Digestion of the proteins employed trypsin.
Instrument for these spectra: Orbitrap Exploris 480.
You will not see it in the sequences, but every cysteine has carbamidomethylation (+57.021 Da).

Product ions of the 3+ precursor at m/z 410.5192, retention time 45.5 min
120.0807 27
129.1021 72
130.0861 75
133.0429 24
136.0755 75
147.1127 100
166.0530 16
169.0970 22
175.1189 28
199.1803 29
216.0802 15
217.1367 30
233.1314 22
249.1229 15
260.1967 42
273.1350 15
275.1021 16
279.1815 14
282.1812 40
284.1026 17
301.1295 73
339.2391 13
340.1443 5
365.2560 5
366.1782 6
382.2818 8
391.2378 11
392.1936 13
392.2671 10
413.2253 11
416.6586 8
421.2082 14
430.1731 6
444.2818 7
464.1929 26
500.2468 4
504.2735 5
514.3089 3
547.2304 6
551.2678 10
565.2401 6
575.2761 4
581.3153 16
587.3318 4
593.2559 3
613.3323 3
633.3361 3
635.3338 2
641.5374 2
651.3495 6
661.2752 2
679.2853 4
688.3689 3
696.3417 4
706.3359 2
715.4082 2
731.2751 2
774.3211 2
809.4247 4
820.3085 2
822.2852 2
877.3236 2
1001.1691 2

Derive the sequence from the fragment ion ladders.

The 3+ precursor ion, m/z 410.5192, has neutral mass 1228.536 Da.

Beginning at water plus a proton (19.018), read the y ions from the C-terminus:
y1 147.1127: +128.0949 = K
y2 260.1967: +113.0840 = L/I
y3 391.2378: +131.0411 = M
y4 551.2678: +160.0300 = C(+57.02)
Spacing between the final y ion and MH+: 678.28 = a stretch of undetermined residues

b ladder, read from the N-terminal end, beginning with a proton (1.007):
b2 301.1295: +300.1222 = a gap, perhaps H + Y, or N + W
b3 464.1929: +163.0634 = Y
b4 565.2401: +101.0472 = T
b5 679.2853: +114.0452 = N

Reading, N- to C-terminus: [300.1222]YTNCMLK (unresolved stretches are given as masses). I and L are not distinguished.

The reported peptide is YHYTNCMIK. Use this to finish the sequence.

300.1222: YH, 300.122 by calculation
The whole peptide comes to 1228.537 Da, against 1228.536 measured.

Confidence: 0.99
Peak labels: 129.1021: y1-H2O, 130.0861: y1-NH3, 133.0429: C(cam) immonium, 136.0755: Y immonium, 147.1127: y1, 260.1967: y2, 273.1350: a2, 301.1295: b2, 340.1443: b5^2+, 391.2378: y3, 464.1929: b3, 547.2304: b4-H2O, 551.2678: y4, 565.2401: b4, 661.2752: b5-H2O, 679.2853: b5, 822.2852: b6-NH3